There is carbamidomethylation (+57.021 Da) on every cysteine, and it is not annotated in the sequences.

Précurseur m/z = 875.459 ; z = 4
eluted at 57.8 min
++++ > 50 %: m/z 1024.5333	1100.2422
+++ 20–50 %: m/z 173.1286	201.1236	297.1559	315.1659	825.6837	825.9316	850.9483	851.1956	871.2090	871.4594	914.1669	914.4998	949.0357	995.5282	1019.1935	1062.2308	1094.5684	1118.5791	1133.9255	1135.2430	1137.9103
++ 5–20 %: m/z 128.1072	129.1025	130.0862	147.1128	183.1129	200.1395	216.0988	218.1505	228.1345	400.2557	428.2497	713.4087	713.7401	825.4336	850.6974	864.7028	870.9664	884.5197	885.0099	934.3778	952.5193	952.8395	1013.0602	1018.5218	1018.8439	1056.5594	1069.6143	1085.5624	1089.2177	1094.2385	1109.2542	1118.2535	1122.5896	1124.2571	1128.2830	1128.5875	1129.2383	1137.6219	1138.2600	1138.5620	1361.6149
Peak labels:
y1 +K 147.1128
y2 +A 218.1505
y15^2 884.5197
y16^2 +E 949.0357
y17^2 +Q 1013.0602
y18^2 +L 1069.6143
y18^3 713.4087
y23^3 914.1669
y24^3 +D 952.5193
y25^3 +E 995.5282
y26^3 +S 1024.5333
y27^3 +L 1062.2308
y28^3 +N 1100.2422
y28^4 825.4336
y29^3 +T 1133.9255
y29^4 850.6974
b2 +VT 201.1236
b3 +N 315.1659
b4 +L 428.2497
b12 1361.6149
b28^3 1094.5684
b29^3 +A 1118.2535
y1-H2O 129.1025
y1-NH3 130.0862
y2-H2O 200.1395
b2-H2O 183.1129
b3-H2O 297.1559
a2 173.1286
a4 400.2557
precursor-H2O^4 870.9664
precursor-NH3^4 871.2090
internal TN 216.0988
internal NL 228.1345
y18^3 iso1 713.7401
y28^4 iso1 825.6837
y28^4 iso2 825.9316
y29^4 iso1 850.9483
y29^4 iso2 851.1956
precursor-NH3^4 iso1 871.4594
y23^3 iso1 914.4998
b29^3 iso1 1118.5791
Peptide candidates:
1) VTNLSEDTRETDLQELFRPFGSISRIYLAK, probability 90%
Chemical formula: C155H248N42O50
Precursor neutral mass: 3497.807 Da
Residues the ladder does not order: T8-D12, L16-L28

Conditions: Sampled organism(s): Homo sapiens. The peptides result from digestion with trypsin. For these spectra the fragmentation method was HCD.